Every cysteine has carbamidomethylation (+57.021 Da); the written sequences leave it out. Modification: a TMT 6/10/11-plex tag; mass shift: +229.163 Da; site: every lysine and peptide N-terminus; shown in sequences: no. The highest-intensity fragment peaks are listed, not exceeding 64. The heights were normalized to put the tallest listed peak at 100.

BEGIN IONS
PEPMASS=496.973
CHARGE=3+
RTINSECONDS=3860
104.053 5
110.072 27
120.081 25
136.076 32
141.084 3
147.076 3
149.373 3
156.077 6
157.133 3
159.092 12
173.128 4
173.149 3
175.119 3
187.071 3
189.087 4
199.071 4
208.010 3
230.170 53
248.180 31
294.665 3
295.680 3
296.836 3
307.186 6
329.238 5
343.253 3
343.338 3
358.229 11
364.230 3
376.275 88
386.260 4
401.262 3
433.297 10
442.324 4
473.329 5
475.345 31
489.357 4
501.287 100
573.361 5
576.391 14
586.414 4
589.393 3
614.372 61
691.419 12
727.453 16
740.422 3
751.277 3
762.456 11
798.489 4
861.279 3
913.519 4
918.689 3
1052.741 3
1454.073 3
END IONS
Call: GVDILADTVK (confident)
Modified residues: only the fixed ones | Molecular formula: C61[13C]8H119N13[15N]2O20 | Calculated monoisotopic mass: 1487.8965 Da | Matched intensity: 60% | Backbone bonds with an ion: 8 of 9 | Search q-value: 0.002 | Order not shown by the fragments: G1-V2
Peak annotations: 501.29 is b(3) | 376.28 is y(1) | 614.37 is b(4) | 230.17 is whole tag | 475.35 is y(2) | 727.45 is b(5) | 576.39 is y(3) | 691.42 is y(4) | 762.46 is y(5) | 913.52 is b(7) | 798.49 is b(6) | 386.26 is b(2) | 187.07 is int AD

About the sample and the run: Proteolysis was carried out with trypsin. The instrument in this experiment was Q Exactive; ions were fragmented by HCD.